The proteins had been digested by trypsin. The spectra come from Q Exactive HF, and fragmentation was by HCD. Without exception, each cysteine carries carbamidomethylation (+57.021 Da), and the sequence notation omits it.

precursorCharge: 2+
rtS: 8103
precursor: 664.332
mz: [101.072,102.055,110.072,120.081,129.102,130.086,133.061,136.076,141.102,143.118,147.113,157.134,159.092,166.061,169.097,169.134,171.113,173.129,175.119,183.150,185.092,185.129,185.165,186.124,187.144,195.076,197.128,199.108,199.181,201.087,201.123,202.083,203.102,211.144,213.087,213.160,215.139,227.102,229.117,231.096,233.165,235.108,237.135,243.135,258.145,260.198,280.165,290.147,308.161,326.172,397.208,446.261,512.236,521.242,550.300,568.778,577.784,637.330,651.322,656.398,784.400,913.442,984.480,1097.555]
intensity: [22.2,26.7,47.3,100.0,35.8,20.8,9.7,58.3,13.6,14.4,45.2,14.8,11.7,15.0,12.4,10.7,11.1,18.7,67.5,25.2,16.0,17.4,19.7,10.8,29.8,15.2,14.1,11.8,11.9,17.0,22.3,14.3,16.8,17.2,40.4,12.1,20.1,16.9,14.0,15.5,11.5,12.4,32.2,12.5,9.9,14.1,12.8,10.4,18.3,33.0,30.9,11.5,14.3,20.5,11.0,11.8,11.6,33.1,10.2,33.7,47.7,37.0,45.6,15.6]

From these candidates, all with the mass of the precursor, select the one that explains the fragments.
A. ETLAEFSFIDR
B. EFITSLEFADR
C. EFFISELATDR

ETLAEFSFIDR, candidate A. Tally of matched b and y ions: 9 for A, 2 for B and 2 for C.

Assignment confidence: 0.99
Fragment annotation:
102.06  a1
120.08  immonium F
175.12  y1
203.10  a2
213.09  b2-H2O
231.10  b2
290.15  y2
326.17  b3-H2O
397.21  b4-H2O
550.30  y4
637.33  y5
784.40  y6
913.44  y7
984.48  y8
1097.56  y9